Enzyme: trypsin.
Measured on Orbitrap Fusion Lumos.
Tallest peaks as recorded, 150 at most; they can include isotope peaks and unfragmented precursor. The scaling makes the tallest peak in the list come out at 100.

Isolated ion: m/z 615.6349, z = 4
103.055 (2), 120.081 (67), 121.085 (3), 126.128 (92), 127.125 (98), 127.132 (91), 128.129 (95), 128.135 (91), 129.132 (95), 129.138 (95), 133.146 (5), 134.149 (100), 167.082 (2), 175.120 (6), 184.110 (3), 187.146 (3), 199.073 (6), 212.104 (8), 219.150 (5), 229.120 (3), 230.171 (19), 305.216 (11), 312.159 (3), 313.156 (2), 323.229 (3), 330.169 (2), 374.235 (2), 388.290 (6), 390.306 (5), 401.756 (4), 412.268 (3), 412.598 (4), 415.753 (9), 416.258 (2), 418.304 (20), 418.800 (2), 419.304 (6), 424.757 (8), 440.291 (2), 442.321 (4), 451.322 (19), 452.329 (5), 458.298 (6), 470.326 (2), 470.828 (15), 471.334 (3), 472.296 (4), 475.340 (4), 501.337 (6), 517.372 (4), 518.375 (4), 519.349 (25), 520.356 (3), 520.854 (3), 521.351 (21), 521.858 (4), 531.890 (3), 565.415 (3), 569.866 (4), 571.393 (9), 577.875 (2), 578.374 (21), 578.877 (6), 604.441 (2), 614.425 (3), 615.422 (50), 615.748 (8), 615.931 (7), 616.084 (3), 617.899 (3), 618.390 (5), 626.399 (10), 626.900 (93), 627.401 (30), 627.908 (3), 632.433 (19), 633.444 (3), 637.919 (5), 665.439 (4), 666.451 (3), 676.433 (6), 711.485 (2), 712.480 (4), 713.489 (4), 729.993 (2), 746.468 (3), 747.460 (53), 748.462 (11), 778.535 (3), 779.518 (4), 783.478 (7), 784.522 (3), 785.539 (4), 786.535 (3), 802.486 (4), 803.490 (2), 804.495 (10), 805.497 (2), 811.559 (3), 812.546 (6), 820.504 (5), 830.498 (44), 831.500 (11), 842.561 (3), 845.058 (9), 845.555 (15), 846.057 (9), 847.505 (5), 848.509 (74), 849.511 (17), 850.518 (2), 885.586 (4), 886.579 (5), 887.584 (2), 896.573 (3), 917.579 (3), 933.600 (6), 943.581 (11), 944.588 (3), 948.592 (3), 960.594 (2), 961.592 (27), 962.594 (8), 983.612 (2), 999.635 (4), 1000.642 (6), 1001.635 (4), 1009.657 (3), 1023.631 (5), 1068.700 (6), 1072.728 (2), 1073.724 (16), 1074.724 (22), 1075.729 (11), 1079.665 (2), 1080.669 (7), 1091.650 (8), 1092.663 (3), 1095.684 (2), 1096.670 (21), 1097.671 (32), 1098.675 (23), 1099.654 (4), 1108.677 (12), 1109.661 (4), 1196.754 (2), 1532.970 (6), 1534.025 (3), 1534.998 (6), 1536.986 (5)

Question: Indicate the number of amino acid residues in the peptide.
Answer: Length: 14 residues.

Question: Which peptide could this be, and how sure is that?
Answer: (+304.21)-LTLDTIFVPNTGK(+304.21)K(+304.21)
Match confidence: firm

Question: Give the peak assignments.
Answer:
| m/z | ion |
|---|---|
| 451.322 | y1 |
| 442.321 | y2²⁺ |
| 470.828 | y3²⁺ |
| 521.351 | y4²⁺ |
| 578.374 | y5²⁺ |
| 626.900 | y6²⁺ |
| 676.433 | y7²⁺ |
| 418.304 | b1 |
| 519.349 | b2 |
| 632.433 | b3 |
| 747.460 | b4 |
| 848.509 | b5 |
| 961.592 | b6 |
| 569.866 | y5-NH3²⁺ |
| 617.899 | y6-H2O²⁺ |
| 618.390 | y6-NH3²⁺ |
| 501.337 | b2-H2O |
| 830.498 | b5-H2O |
| 943.581 | b6-H2O |
| 390.306 | a1 |
| 604.441 | a3 |
| 933.600 | a6 |
| 184.110 | int PN-CO |
| 212.104 | int PN |
| 229.120 | int LD |
| 312.159 | int TLD-H2O |
| 330.169 | int TLD |
| 120.081 | F immonium |
| 305.216 | tag ion |
| 126.128 | reporter |
| 127.125 | reporter |
| 127.132 | reporter |
| 128.129 | reporter |
| 128.135 | reporter |
| 129.132 | reporter |
| 129.138 | reporter |
| 133.146 | reporter |
| 134.149 | reporter |
| 121.085 | F immonium isotope |
| 419.304 | b1 isotope |
| 452.329 | y1 isotope |
| 471.334 | y3²⁺ isotope |
| 520.356 | b2 isotope |
| 578.877 | y5²⁺ isotope |
| 627.401 | y6²⁺ isotope |
| 627.908 | y6²⁺ 2nd isotope |
| 748.462 | b4 isotope |
| 831.500 | b5-H2O isotope |
| 849.511 | b5 isotope |
| 850.518 | b5 2nd isotope |
| 944.588 | b6-H2O isotope |
| 962.594 | b6 isotope |

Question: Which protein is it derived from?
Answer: Non-selective voltage-gated ion channel VDAC3 (Vdac3, Q60931), residues 97 to 110.

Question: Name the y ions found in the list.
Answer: y1, y2, y3, y4, y5, y6 and y7.

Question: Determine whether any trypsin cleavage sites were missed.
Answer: 1, C-terminal to K13.